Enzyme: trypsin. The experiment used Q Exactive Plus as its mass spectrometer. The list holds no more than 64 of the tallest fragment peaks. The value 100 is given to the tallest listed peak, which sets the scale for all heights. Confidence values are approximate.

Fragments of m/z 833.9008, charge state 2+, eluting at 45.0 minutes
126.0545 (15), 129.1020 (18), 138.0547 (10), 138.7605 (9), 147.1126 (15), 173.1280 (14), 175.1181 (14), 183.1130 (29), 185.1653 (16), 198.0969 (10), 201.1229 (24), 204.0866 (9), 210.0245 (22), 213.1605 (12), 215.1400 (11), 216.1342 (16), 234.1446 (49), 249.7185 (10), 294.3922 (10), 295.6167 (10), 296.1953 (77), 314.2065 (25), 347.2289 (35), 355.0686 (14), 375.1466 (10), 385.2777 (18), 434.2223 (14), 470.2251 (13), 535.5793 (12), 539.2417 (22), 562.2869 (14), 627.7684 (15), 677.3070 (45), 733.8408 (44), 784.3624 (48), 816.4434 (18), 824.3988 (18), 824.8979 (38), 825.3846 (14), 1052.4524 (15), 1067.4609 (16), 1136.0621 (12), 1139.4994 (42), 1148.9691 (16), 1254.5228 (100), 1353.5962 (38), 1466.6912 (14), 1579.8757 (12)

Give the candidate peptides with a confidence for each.
VTLVDSSC[Carbamidomethyl]KDQAESK, probability 99%

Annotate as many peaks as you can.
y1 = 147.1126, y2 = 234.1446, y4 = 434.2223, y5 = 562.2869, y6 = 677.3070, y9 = 1052.4524, y10 = 1139.4994, y11 = 1254.5228, y11(2+) = 627.7684, y12 = 1353.5962, y13 = 1466.6912, y13(2+) = 733.8408, y14(2+) = 784.3624, b2 = 201.1229, b3 = 314.2065, y1-H2O = 129.1020, y2-H2O = 216.1342, b2-H2O = 183.1130, b3-H2O = 296.1953, a2 = 173.1280, parent-H2O(2+) = 824.8979, parent-NH3(2+) = 825.3846, internal LV-CO = 185.1653, internal LV = 213.1605, internal TL = 215.1400

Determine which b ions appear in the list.
b2 and b3.

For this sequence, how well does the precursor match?
Since the calculated m/z is 833.9013, the error works out to -0.6 ppm.

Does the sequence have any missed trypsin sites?
1; cleavage was missed after K9.

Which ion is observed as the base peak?
m/z 1254.5228 represents y11, namely the last 11 residues (DSSCKDQAESK), charge 1+.